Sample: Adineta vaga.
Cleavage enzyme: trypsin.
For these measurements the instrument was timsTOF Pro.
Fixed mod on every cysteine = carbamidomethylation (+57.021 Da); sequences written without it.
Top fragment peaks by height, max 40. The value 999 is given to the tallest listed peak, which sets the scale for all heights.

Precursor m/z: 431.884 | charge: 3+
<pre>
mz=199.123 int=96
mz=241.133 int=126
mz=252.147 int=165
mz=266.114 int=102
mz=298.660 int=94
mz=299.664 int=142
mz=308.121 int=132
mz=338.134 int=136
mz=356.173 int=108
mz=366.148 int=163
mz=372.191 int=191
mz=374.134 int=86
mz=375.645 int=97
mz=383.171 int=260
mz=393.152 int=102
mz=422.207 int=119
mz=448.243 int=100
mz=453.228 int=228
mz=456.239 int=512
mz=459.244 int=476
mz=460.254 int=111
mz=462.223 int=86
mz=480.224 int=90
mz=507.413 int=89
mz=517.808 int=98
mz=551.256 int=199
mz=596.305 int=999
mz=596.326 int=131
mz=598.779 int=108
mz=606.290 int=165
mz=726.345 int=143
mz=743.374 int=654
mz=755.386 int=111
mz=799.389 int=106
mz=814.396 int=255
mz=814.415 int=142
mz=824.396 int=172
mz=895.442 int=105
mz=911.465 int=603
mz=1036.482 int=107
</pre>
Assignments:
y3 459.244
y4 596.305
y4^2 298.660
y5 743.374
y5^2 372.191
y6 814.415
y7 911.465
y7^2 456.239
b3 383.171
b4 480.224
b5 551.256
y5-NH3 726.345
b3-NH3 366.148
internal N[Ammonia-loss]PA 266.114
internal AFH 356.173
internal PAFH 453.228
Sequence: WVN[Ammonia-loss]PAFHFHR
Reliability: 0.70
Neutral mass: 1292.630 Da